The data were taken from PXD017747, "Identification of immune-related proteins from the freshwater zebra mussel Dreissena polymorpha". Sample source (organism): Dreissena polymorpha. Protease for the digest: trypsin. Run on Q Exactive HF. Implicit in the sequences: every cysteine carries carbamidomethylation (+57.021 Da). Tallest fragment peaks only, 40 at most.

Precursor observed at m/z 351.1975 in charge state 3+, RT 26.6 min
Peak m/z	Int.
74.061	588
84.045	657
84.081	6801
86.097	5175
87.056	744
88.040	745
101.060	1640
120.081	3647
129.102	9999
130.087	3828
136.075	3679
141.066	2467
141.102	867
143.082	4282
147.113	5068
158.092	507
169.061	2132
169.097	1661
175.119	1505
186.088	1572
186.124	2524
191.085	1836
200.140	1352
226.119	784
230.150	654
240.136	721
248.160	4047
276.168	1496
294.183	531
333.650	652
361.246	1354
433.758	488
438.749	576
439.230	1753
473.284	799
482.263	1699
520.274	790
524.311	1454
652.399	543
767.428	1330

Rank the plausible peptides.
* ANVDKYITK (99%)

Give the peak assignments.
74.06 [y1++] | 84.08 [immonium K-NH3] | 86.10 [immonium L/I] | 87.06 [immonium N] | 88.04 [immonium D] | 129.10 [y1-H2O] | 130.09 [y1-NH3] | 136.08 [immonium Y] | 147.11 [y1] | 158.09 [a2] | 169.06 [b2-NH3] | 186.09 [b2] | 230.15 [y2-H2O] | 248.16 [y2] | 361.25 [y3] | 433.76 [y7++] | 482.26 [y8-NH3++] | 520.27 [int(DKYI)] | 524.31 [y4] | 652.40 [y5] | 767.43 [y6]

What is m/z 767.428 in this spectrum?
For m/z 767.428, the assignment is y6: the last 6 residues (DKYITK), charge 1+.